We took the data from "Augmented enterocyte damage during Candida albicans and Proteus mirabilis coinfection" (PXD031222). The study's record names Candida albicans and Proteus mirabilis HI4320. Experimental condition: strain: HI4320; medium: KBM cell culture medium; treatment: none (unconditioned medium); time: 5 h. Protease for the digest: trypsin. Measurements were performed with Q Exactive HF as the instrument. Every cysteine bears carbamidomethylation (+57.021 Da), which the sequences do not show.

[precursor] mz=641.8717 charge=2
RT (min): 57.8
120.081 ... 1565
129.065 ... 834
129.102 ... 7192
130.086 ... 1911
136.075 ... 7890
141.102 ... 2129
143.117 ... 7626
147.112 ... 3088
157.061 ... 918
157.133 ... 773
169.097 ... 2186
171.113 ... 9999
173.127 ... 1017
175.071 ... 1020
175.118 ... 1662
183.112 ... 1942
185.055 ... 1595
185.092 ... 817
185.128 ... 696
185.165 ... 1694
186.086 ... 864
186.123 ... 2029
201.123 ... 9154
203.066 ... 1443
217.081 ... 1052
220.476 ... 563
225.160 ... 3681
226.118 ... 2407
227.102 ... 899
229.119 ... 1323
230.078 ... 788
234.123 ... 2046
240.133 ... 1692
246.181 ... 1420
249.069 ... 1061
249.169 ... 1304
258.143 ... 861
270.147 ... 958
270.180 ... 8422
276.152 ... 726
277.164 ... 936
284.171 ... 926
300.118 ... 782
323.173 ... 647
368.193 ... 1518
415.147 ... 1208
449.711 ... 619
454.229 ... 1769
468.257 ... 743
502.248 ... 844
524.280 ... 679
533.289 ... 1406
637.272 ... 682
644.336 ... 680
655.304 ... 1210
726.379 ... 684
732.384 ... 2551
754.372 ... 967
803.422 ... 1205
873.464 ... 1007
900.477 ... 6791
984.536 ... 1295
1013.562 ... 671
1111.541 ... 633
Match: GIVIPAAQGTEVK - secure
PTMs: none | Error: -0.3 ppm | Matched intensity: 43% | Precursor neutral mass: 1281.729 Da
Assigned peaks: 147.11 y1 +K | 246.18 y2 +V | 533.29 y5 +GTE | 732.38 y7 +AQ | 803.42 y8 +A | 900.48 y9 +P | 1013.56 y10 +I | 171.11 b2 +GI | 270.18 b3 +V | 129.10 y1-18 | 130.09 y1-17 | 143.12 a2 | 240.13 int(PAA) | 368.19 int(PAAQ)